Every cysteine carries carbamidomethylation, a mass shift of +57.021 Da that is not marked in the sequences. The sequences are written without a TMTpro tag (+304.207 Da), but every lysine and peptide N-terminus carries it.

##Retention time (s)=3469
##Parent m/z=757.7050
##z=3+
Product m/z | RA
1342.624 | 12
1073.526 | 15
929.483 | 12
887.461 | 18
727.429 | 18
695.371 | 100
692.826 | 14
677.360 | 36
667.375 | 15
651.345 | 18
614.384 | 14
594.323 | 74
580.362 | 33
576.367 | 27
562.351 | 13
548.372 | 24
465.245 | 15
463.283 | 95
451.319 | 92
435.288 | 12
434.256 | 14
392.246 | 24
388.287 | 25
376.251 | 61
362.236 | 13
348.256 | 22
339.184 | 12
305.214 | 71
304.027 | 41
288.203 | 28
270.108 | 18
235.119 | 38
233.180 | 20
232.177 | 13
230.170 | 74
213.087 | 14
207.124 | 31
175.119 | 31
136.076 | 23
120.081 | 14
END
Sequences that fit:
* SAMTPHGPDADCFEK	high, 99%
Modified residues: only the fixed ones
Formula: C85[13C]14H153N21[15N]4O31S2
Calculated mass: 2270.0957 Da
Error: -1.1 ppm
Share of listed intensity explained: 63%
Cleavages seen: 10 of 14
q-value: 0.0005
Observed mass: 2270.093 Da
Cleavage: one end was not made by the enzyme
Stretches of unproven order: P5-H6, G7-D9, A10-D11
Fragment matches:
* 120.081 = immonium F
* 207.124 = internal PH-CO
* 213.087 = internal PD
* 235.119 = internal PH
* 270.108 = internal GPD
* 305.214 = cleaved tag
* 392.246 = b1
* 435.288 = a2
* 451.319 = y1
* 463.283 = b2
* 465.245 = b6^2
* 562.351 = y2-H2O
* 580.362 = y2
* 594.323 = b3
* 667.375 = a4
* 677.360 = b4-H2O
* 692.826 = b11^2
* 695.371 = b4
* 727.429 = y3
* 887.461 = y4
* 929.483 = b6
* 1073.526 = y6
* 1342.624 = y9

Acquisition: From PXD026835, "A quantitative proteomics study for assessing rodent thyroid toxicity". Material from Rattus norvegicus was analysed. Male Wistar rats were fed the direct thyroid toxicant propylthiouracil or the indirect toxicant phenytoin at two doses for 2 or 4 weeks, or 4 weeks plus 2 weeks recovery, with vehicle-diet controls, to study thyroid toxicity by multi-omics. Liver and thyroid proteomes were measured in TMTpro 16-plex mixes, each combining treatment groups, controls and a pooled reference. The runs here are the two fractions of one liver TMT mix. Conditions of this sample: strain: Wistar (RjHan:WI), male; material: liver; fraction: 2. Proteins were digested with trypsin. Spectra were recorded on Q Exactive HF using HCD fragmentation.